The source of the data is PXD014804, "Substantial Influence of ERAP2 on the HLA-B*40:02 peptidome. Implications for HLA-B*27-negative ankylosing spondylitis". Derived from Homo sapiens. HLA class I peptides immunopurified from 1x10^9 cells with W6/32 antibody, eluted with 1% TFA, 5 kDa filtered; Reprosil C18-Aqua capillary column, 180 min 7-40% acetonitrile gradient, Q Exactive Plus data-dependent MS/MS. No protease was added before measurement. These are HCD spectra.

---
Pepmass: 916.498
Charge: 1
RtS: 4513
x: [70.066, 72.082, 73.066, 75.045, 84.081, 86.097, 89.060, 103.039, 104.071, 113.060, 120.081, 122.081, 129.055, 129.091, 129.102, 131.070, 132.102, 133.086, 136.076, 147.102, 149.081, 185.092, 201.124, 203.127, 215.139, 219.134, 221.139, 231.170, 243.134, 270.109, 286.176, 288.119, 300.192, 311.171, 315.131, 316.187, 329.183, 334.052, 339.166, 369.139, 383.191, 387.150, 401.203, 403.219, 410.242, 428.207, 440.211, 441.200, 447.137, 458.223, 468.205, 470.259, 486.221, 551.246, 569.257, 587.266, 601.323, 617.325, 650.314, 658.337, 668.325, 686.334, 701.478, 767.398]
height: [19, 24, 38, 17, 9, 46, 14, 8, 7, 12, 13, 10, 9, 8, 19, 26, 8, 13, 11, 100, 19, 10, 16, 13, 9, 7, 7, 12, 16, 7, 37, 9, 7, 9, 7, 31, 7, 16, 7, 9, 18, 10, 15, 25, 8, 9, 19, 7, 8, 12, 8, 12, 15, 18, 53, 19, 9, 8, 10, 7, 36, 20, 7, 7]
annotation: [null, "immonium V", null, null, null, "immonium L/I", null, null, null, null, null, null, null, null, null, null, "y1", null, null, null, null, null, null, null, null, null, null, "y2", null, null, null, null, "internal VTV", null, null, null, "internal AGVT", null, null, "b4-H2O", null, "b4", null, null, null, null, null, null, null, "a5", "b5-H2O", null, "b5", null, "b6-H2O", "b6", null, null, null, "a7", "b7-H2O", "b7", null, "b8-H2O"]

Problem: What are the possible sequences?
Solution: EEAGVTVVL, 0.98

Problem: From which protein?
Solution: Transcription termination factor 1 (TTF1, Q15361), residues 98 to 106.

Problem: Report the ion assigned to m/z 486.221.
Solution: m/z 486.221 is assigned as b5, that is, the first 5 residues (EEAGV), charge 1+.

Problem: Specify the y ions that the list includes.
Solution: y1 and y2.

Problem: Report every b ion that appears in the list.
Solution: b4, b5, b6 and b7.